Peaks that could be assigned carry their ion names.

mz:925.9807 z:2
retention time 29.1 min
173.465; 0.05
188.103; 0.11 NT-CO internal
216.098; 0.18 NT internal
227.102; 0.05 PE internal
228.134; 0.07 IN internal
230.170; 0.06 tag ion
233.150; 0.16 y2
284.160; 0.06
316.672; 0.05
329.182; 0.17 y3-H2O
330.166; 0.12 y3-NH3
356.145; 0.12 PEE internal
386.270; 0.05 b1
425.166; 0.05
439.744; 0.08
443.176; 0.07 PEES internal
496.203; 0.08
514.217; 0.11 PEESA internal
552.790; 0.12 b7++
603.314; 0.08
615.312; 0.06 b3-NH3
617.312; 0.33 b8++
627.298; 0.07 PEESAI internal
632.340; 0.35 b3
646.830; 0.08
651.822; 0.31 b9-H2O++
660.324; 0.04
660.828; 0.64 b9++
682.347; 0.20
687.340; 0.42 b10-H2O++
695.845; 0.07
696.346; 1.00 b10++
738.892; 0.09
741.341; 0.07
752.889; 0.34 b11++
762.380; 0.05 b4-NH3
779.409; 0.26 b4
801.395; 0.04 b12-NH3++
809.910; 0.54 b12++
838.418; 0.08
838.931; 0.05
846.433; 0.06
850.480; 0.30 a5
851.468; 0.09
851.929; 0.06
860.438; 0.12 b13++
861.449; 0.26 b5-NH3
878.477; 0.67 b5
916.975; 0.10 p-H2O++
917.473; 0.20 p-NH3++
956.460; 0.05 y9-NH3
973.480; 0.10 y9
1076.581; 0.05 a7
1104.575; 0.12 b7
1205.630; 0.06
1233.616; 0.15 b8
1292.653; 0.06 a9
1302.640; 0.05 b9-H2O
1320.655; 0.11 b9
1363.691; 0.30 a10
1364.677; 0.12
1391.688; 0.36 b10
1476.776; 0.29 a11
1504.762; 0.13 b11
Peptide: (+229.16)-RMDFVPEESAINTL
P(correct): 99%
Mods: a TMT 6/10/11-plex tag on the N-terminus
Precursor mass error: +1.2 ppm
Intensity explained: 86%
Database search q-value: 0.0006
Measured neutral mass: 1849.947 Da
Cleavage: one end was not made by the enzyme
Order taken from the database: M2-D3, P6-E7

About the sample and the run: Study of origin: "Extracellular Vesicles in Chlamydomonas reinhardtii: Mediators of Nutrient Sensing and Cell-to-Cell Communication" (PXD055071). The sample is from Chlamydomonas reinhardtii. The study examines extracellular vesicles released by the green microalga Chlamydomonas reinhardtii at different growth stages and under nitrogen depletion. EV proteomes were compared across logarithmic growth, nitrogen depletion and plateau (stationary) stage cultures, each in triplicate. Sample conditions: material: extracellular vesicles from culture medium. The digesting enzyme was trypsin. Fragmentation: HCD; instrument: Orbitrap Fusion.